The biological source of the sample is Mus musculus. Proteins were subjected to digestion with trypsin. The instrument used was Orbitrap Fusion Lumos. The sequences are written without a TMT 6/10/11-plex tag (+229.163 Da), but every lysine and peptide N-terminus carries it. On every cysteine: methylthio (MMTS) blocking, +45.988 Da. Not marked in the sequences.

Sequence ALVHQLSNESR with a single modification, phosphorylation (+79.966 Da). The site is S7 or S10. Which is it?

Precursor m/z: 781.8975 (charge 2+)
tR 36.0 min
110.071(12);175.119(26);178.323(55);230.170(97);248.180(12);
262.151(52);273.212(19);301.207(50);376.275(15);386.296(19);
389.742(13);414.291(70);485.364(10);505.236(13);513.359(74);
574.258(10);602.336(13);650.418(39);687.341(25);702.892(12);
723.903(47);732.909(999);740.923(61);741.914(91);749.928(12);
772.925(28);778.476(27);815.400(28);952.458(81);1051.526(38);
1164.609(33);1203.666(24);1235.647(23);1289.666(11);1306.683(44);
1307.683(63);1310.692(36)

Position of the modification: S7. Written out: ALVHQLS[+79.9663]NESR. y2 at 262.151 and y4 at 505.236 will fit S7 but will not fit S10.

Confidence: 0.99
Peak annotations: {"immonium H": 110.071, "y1": 175.119, "tag ion": 230.170, "y2": 262.151, "a1": 273.212, "b1": 301.207, "a2": 386.296, "b5(2+)": 389.742, "b2": 414.291, "a3": 485.364, "y4": 505.236, "b3": 513.359, "y5-H3PO4": 574.258, "b9-H3PO4(2+)": 602.336, "b4": 650.418, "y6-H3PO4": 687.341, "prec-H3PO4(2+)": 732.909, "b5": 778.476, "y7-H3PO4": 815.400, "y8-H3PO4": 952.458, "y9-H3PO4": 1051.526, "y10-H3PO4": 1164.609, "b9-H3PO4": 1203.666}